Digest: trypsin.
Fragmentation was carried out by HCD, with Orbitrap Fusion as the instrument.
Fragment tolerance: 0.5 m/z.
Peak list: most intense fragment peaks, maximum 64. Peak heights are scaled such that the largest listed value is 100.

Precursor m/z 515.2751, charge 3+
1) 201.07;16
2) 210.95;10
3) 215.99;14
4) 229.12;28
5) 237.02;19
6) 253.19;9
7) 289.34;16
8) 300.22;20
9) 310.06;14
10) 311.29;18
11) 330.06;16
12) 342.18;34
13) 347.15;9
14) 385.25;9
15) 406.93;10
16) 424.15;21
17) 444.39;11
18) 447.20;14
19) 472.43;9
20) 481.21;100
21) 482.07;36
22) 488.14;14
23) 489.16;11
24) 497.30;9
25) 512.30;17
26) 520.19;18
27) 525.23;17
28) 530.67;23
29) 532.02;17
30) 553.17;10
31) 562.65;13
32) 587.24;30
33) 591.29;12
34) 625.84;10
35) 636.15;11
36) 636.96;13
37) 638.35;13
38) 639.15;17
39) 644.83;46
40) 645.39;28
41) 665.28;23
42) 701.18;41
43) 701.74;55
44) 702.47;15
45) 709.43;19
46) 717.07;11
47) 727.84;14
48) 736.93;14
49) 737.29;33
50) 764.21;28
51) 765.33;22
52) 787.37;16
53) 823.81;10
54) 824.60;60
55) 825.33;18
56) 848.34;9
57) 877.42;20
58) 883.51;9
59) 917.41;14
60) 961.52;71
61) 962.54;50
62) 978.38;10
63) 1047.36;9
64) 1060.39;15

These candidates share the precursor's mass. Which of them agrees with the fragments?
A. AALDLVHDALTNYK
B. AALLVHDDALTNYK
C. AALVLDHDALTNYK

Pick A, AALDLVHDALTNYK. How many b and y ions match? 14 for A, 9 for B and 11 for C.

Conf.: 99%
Annotated peaks:
310.06: y2
424.15: y3
481.21: y8^2
525.23: y4
530.67: y9^2
587.24: y10^2
638.35: y5
644.83: y11^2
701.74: y12^2
709.43: y6
737.29: y13^2
824.60: y7
961.52: y8
962.54: y8 isotope
1060.39: y9